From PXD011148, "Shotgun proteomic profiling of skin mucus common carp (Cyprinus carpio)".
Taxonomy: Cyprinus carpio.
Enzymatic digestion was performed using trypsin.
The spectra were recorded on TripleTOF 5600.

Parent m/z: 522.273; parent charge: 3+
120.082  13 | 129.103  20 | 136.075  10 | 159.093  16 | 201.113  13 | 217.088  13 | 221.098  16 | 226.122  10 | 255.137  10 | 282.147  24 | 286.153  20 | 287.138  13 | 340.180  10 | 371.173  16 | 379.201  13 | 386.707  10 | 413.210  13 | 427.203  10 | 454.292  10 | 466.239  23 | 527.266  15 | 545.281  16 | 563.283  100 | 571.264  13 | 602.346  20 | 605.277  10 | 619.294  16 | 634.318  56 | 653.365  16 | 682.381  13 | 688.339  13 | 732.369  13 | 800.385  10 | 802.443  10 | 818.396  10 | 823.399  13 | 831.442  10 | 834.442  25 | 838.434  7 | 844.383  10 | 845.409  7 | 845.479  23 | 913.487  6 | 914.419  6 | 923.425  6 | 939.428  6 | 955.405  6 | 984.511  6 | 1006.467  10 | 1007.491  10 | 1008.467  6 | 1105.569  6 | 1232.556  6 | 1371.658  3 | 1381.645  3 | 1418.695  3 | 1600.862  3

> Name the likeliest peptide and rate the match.
MQKEITSLAPSTMK
How sure: 99%

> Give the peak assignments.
{"129.10": "y_1-H2O", "282.15": "y_5++", "371.17": "b_3-NH3", "379.20": "y_3", "466.24": "y_4", "545.28": "y_5-H2O", "563.28": "y_5", "634.32": "y_6", "653.37": "y_12++", "800.39": "b_7-H2O", "818.40": "b_7", "834.44": "y_8", "913.49": "b_8-H2O", "984.51": "b_9-H2O", "1418.70": "b_13"}

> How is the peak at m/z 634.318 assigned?
m/z 634.318 = y_6; the last 6 residues (APSTMK), charge 1+.

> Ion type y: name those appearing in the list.
y3, y4, y5, y6, y8 and y12.